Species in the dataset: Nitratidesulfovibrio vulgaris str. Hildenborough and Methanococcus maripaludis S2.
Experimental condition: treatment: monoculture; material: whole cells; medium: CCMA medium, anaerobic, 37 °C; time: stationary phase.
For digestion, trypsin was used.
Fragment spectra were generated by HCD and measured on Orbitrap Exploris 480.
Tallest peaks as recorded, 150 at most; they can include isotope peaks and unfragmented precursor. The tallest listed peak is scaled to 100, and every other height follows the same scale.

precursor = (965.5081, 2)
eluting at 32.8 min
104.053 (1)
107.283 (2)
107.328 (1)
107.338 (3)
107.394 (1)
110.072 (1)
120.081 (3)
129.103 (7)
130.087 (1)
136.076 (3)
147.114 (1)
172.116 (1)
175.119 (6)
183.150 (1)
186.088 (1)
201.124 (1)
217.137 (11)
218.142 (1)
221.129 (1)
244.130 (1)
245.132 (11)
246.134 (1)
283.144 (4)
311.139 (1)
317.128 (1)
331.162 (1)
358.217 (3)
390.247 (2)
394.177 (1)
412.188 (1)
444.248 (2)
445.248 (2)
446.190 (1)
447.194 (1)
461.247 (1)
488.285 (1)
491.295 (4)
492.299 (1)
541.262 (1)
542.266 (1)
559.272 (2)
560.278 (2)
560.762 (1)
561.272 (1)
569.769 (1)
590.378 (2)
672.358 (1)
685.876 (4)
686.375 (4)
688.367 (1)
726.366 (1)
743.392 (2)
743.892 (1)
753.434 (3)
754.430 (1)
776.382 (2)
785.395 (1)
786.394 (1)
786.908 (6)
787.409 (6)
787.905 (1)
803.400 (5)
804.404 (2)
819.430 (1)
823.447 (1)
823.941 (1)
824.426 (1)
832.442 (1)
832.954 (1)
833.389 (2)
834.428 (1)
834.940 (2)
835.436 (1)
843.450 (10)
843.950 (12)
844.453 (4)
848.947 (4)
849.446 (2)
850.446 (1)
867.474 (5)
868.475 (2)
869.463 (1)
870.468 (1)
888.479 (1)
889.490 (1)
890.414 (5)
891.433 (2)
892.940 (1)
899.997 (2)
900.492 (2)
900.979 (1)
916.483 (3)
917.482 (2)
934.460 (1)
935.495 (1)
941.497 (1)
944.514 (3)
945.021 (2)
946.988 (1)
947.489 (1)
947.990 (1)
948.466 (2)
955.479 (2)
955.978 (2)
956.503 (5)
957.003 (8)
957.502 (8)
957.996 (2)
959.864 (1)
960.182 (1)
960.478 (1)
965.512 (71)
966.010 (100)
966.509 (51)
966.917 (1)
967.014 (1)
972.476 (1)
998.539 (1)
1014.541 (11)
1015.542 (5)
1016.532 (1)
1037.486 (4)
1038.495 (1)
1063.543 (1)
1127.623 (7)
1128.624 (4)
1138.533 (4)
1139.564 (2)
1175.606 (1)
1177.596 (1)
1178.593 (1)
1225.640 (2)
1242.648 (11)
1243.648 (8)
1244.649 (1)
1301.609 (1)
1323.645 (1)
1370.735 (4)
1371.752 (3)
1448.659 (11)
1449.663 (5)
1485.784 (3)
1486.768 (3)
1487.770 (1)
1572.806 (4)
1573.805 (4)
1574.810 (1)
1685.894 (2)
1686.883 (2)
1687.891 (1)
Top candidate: MILSDKDIFNYVTSKR - very strong
Modified residues: none; Formula: C86H140N22O26S; Theoretical neutral mass: 1929.0030 Da; Precursor error: -0.7 ppm; Explained intensity: 77%; Protein match: dCTP deaminase, dUMP-forming (dcd, Q6LXC6); Precursor neutral mass: 1929.002 Da; Residues whose order the peaks leave open: Y11-V12, S14-K15
Peak annotations: immonium M = 104.053, immonium F = 120.081, immonium Y = 136.076, y1+ = 175.119, int LS = 201.124, a2+ = 217.137, a2+ M+1 = 218.142, int DK = 244.130, b2+ = 245.132, b2+ M+1 = 246.134, int SDK = 331.162, b3+ = 358.217, y3+ = 390.247, int LSDK = 444.248, int SDKD = 446.190, int SDKD M+1 = 447.194, y4+ = 491.295, y4+ M+1 = 492.299, b5-H2O+ = 542.266, b5+ = 560.278, y11++ = 685.876, y11++ M+1 = 686.375, b6+ = 688.367, y12++ = 743.392, y12++ M+1 = 743.892, y6+ = 753.434, y6+ M+1 = 754.430, b7-H2O+ = 785.395, b7-H2O+ M+1 = 786.394, y13++ = 786.908, y13++ M+1 = 787.409, y13++ M+2 = 787.905, b7+ = 803.400, b7+ M+1 = 804.404, y14-NH3++ = 834.940, y14-NH3++ M+1 = 835.436, y14++ = 843.450, y14++ M+1 = 843.950, y14++ M+2 = 844.453, y7+ = 867.474, y7+ M+1 = 868.475, y15++ = 899.997, y15++ M+1 = 900.492, b8+ = 916.483, b8+ M+1 = 917.482, precursor-H2O++ = 956.503, precursor-NH3++ = 957.003, precursor-NH3++ M+1 = 957.502, precursor-NH3++ M+2 = 957.996, precursor++ = 965.512, precursor++ M+1 = 966.010, precursor++ M+2 = 966.509, precursor++ M+3 = 967.014, y8+ = 1014.541, y8+ M+1 = 1015.542, b9+ = 1063.543, y9+ = 1127.623, y9+ M+1 = 1128.624, b10+ = 1177.596, b10+ M+1 = 1178.593, y10+ = 1242.648, y10+ M+1 = 1243.648, y10+ M+2 = 1244.649, b11-NH3+ = 1323.645, y11+ = 1370.735, y12+ = 1485.784, y13+ = 1572.806, y13+ M+1 = 1573.805, y13+ M+2 = 1574.810, y14+ = 1685.894, y14+ M+1 = 1686.883, y14+ M+2 = 1687.891